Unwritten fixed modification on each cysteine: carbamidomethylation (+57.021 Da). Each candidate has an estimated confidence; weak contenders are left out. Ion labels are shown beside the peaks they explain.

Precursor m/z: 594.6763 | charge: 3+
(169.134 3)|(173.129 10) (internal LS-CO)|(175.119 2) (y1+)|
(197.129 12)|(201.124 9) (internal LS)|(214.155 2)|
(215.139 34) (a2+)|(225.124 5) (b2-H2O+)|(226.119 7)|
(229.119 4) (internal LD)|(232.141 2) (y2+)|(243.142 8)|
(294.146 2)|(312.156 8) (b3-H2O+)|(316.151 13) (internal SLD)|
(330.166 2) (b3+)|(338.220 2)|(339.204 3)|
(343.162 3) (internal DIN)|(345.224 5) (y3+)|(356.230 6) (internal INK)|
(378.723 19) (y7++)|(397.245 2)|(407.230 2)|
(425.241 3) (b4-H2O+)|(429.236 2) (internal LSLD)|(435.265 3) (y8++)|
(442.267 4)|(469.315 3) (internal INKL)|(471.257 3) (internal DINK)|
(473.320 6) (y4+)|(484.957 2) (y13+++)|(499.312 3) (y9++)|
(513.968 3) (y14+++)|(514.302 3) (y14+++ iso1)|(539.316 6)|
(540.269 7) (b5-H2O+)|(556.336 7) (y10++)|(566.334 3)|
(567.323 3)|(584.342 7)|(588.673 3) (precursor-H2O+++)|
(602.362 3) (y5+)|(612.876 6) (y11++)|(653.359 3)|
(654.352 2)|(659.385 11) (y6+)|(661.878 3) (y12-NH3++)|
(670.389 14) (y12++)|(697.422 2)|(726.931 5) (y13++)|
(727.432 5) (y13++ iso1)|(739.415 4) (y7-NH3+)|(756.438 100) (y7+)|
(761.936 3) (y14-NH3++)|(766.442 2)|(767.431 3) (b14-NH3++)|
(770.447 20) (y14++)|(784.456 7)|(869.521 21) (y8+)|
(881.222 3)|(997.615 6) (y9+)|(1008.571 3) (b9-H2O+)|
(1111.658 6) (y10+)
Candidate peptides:
* Q[Deamidated]LSLDINKLPGEKLGR - 0.99
Formula: C78H136N22O25; Theoretical neutral mass: 1781.0047 Da; Error: +1.3 ppm; Bond coverage: 14 of 15; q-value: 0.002; Precursor neutral mass: 1781.007 Da

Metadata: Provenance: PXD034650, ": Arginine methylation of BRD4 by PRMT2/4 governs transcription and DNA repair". The specimen is from Homo sapiens. Recorded for this sample: strain: HEK293T; material: Myc-BRD4 immunoprecipitate gel band; genotype: overexpression of Myc-BRD4. The digestion used trypsin. Peptides were fragmented with HCD and the spectra were recorded on Orbitrap Fusion Lumos.